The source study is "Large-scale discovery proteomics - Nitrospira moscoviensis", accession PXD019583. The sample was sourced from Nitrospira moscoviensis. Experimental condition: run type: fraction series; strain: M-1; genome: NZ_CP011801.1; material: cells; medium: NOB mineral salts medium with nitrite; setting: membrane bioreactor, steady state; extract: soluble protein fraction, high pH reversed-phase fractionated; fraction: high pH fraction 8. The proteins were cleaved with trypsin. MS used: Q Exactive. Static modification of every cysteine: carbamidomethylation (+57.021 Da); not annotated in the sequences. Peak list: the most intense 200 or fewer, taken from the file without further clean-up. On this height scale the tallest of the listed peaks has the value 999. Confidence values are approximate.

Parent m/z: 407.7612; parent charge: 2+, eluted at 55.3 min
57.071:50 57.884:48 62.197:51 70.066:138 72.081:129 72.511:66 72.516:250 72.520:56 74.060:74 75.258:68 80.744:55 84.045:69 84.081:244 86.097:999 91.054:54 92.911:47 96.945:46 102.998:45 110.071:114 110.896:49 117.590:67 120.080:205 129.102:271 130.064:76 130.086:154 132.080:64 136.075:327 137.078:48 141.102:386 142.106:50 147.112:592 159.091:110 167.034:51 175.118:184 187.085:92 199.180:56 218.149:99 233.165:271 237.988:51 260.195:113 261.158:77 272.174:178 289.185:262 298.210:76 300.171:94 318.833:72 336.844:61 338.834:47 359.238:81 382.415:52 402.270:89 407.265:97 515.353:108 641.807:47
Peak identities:
m/z 147.112: y1 +K
m/z 218.149: y2 +A
m/z 289.185: y3 +A
m/z 402.270: y4 +I
m/z 515.353: y5 +L
m/z 300.171: b2 +LW
m/z 129.102: y1-H2O
m/z 130.086: y1-NH3
m/z 272.174: a2
m/z 298.210: int(LIA)
m/z 84.081: imm. K-NH3
m/z 86.097: imm. L/I
m/z 159.091: imm. W
Peptide call: LWLIAAK
Conf.: high, 99%
Other contenders: none
Elemental formula: C41H67N9O8 | Monoisotopic mass: 813.5113 Da | Mass error: -4.2 ppm | Backbone bonds with an ion: 5 of 6 | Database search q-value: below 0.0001 | Protein: Putative Peptidyl-prolyl cis-trans isomerase D (NITMOv2_0866, A0A0K2G8J9) | Protein positions: 94-100 | Protein's organism: Nitrospira moscoviensis | Measured neutral mass: 813.508 Da | Residues whose order the peaks leave open: L1-W2